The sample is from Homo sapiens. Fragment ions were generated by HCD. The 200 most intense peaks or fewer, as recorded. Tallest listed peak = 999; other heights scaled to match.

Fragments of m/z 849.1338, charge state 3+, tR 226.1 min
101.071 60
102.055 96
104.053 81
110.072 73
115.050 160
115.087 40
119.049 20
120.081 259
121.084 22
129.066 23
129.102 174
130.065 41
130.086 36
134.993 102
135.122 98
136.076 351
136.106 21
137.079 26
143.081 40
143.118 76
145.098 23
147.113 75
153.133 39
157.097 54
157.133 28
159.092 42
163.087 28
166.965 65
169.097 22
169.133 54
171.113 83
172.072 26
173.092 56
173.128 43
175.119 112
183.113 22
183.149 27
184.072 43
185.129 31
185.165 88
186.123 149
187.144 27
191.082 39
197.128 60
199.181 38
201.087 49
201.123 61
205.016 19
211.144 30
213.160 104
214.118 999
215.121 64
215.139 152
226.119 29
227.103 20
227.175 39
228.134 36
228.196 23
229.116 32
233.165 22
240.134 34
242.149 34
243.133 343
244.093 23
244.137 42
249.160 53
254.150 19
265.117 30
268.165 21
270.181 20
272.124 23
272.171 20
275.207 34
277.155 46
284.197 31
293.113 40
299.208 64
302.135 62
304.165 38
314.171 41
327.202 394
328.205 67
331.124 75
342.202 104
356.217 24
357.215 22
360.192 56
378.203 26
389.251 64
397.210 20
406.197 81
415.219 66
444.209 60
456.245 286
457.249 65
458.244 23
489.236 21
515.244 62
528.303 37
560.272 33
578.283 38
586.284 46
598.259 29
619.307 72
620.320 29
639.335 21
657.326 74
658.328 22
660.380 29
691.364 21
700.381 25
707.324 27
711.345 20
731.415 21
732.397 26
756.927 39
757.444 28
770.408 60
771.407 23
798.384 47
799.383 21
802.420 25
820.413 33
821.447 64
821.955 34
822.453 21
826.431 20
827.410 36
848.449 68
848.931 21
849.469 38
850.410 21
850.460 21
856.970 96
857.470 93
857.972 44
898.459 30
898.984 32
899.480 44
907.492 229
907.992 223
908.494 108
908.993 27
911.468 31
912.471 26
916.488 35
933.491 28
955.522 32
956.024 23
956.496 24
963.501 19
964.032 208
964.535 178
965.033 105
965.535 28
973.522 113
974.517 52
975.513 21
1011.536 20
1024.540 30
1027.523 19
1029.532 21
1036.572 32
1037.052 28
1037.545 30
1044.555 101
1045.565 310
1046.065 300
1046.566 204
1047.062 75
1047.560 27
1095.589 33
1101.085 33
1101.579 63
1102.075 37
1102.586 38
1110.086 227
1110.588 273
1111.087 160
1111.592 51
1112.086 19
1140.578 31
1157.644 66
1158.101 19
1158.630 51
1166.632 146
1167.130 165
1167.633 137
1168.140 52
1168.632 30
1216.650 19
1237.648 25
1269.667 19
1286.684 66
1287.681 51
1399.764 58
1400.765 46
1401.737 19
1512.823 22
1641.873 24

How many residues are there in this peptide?
The peptide has 23 residues.

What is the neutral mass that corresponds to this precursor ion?
The value is 2544.380 Da, the product of (m/z − 1.00728) and 3.

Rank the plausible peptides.
1. [Carbamyl]-AVLEYLTAEILELAGNAARDNKK - 0.90

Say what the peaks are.
| m/z | ion |
|---|---|
| 101.071 | int AG-CO |
| 102.055 | immonium E |
| 115.050 | b1 |
| 115.087 | int AA-CO |
| 129.066 | int AG |
| 129.102 | y1-H2O |
| 130.086 | y1-NH3 |
| 136.076 | immonium Y |
| 137.079 | immonium Y+i |
| 143.081 | int AA |
| 145.098 | int TA-CO |
| 147.113 | y1 |
| 157.133 | int LA-CO |
| 172.072 | int GN |
| 173.092 | int TA |
| 185.129 | int LA |
| 185.165 | int VL-CO |
| 186.123 | a2 |
| 187.144 | int LT-CO |
| 197.128 | int LT-H2O |
| 199.181 | int IL-CO |
| 201.087 | int AE |
| 213.160 | int VL |
| 214.118 | b2 |
| 215.121 | b2+i |
| 215.139 | int LT |
| 227.175 | int IL |
| 242.149 | int LAG |
| 243.133 | int LE |
| 244.137 | int LE+i |
| 249.160 | int YL-CO |
| 265.117 | int EY-CO |
| 275.207 | y2 |
| 277.155 | int YL |
| 293.113 | int EY |
| 299.208 | a3 |
| 302.135 | int TAE |
| 314.171 | int AEI |
| 327.202 | b3 |
| 328.205 | b3+i |
| 342.202 | int VLE |
| 356.217 | int EIL |
| 360.192 | int YLT-H2O |
| 378.203 | int YLT |
| 389.251 | y3 |
| 406.197 | int LEY |
| 415.219 | int LTAE |
| 456.245 | b4 |
| 457.249 | b4+i |
| 619.307 | b5 |
| 660.380 | y5 |
| 700.381 | y13^2 |
| 731.415 | y6 |
| 732.397 | b6 |
| 756.927 | y14^2 |
| 821.447 | y15^2 |
| 821.955 | y15^2+i |
| 822.453 | y15^2+2i |
| 856.970 | y16^2 |
| 857.470 | y16^2+i |
| 857.972 | y16^2+2i |
| 898.984 | y17-NH3^2 |
| 899.480 | y17-NH3^2+i |
| 907.492 | y17^2 |
| 907.992 | y17^2+i |
| 908.494 | y17^2+2i |
| 908.993 | y17^2+3i |
| 916.488 | y8 |
| 956.496 | y9-NH3 |
| 964.032 | y18^2 |
| 964.535 | y18^2+i |
| 965.033 | y18^2+2i |
| 965.535 | y18^2+3i |
| 973.522 | y9 |
| 974.517 | y9+i |
| 975.513 | y9+2i |
| 1027.523 | y10-NH3 |
| 1037.052 | y19-NH3^2 |
| 1037.545 | y19-NH3^2+i |
| 1044.555 | y10 |
| 1045.565 | y19^2 |
| 1046.065 | y19^2+i |
| 1046.566 | y19^2+2i |
| 1047.062 | y19^2+3i |
| 1101.085 | y20-H2O^2 |
| 1101.579 | y20-NH3^2 |
| 1102.075 | y20-NH3^2+i |
| 1102.586 | y20-NH3^2+2i |
| 1110.086 | y20^2 |
| 1110.588 | y20^2+i |
| 1111.087 | y20^2+2i |
| 1111.592 | y20^2+3i |
| 1157.644 | y11 |
| 1166.632 | y21^2 |
| 1167.130 | y21^2+i |
| 1167.633 | y21^2+2i |
| 1168.140 | y21^2+3i |
| 1269.667 | y12-NH3 |
| 1286.684 | y12 |
| 1287.681 | y12+i |
| 1399.764 | y13 |
| 1400.765 | y13+i |
| 1641.873 | y15 |

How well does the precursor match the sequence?
m/z (calc) = 849.1255; error = +9.7 ppm.

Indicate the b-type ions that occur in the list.
b1, b2, b3, b4, b5 and b6.

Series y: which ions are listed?
y1, y2, y3, y5, y6, y8, y9, y10, y11, y12, y13, y14, y15, y16, y17, y18, y19, y20 and y21.

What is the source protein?
Histone H2A type 1-B/E (H2AC4, P04908), residues 54 to 76 (shared; other genes: 12).